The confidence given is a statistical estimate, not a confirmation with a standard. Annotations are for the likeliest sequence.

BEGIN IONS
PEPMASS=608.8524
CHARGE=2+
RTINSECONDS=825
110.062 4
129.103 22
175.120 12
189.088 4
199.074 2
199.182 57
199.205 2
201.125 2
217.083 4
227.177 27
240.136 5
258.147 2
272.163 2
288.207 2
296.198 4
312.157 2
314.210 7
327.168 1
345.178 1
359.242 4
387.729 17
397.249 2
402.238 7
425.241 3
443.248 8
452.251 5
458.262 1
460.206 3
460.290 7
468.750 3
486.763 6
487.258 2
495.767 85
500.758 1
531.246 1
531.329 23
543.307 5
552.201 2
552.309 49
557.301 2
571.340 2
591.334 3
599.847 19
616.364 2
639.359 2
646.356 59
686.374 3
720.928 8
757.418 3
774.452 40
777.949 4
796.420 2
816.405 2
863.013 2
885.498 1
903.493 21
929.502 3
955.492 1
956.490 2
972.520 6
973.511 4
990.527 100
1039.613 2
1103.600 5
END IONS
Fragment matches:
175.120,y1
288.207,y2
359.242,y3
460.290,y4
531.329,y5
646.356,y6
774.452,y7
387.729,y7++
903.493,y8
452.251,y8++
990.527,y9
495.767,y9++
552.309,y10++
227.177,b2
314.210,b3
443.248,b4
686.374,b6
757.418,b7
929.502,b9
972.520,y9-H2O
486.763,y9-H2O++
487.258,y9-NH3++
543.307,y10-H2O++
296.198,b3-H2O
425.241,b4-H2O
199.182,a2
599.847,p-H2O++
189.088,int. SE-CO
199.074,int. SE-H2O
201.125,int. LS
217.083,int. SE
240.136,int. EK-H2O
258.147,int. EK
327.168,int. SEK-H2O
345.178,int. SEK
458.262,int. LSEK
460.206,int. SEKD
Possible peptides:
  LLSEKDATAIR - 99%
Modifications: none
Theoretical neutral mass: 1215.6823 Da
Precursor error: +6.5 ppm
Backbone bonds with an ion: 10 of 10
Precursor neutral mass: 1215.690 Da
Residues the ladder does not order: none

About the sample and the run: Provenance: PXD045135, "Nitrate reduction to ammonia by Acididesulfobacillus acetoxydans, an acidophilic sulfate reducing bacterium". Organism(s): Acididesulfobacillus acetoxydans. Sample details: strain: DSM 29876; material: cells; medium: anoxic basal medium with glycerol and yeast extract; time: mid-exponential phase; treatment: sulfate as electron acceptor (20 mM sulfate). The enzyme used for digestion was trypsin. Recorded with HCD fragmentation (instrument: Orbitrap Exploris 480).